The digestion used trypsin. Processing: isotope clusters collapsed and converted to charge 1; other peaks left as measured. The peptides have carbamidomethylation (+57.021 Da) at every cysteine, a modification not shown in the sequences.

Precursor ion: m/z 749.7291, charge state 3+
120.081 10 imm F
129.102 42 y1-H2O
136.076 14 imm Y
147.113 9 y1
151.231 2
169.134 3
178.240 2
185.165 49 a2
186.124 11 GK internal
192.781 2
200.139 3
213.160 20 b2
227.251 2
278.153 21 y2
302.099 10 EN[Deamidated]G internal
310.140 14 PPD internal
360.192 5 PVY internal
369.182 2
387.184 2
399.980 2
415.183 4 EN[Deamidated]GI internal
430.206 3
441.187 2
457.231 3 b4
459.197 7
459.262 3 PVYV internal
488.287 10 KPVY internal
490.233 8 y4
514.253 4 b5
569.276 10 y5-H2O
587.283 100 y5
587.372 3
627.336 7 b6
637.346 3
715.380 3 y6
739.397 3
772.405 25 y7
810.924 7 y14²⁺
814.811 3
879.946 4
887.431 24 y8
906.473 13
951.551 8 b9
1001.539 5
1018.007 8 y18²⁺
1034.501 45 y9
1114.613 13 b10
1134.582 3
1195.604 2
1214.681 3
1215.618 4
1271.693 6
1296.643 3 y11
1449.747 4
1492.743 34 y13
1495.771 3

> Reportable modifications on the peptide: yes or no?
Yes, the peptide has deamidation on N4.

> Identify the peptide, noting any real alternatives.
LVEN[Deamidated]GIKPVYVFDGKPPDMK
Est. probability: 95%
Alternative assignments: none found

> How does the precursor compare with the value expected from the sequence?
The deviation from the calculated m/z of 749.7292 is -0.1 ppm.

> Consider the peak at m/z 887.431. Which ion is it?
The ion observed at m/z 887.431 is y8. It represents the last 8 residues (DGKPPDMK), charge 1+.

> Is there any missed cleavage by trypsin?
Zero.

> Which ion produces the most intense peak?
m/z 587.283 is due to y5, that is, the last 5 residues (PPDMK), charge 1+.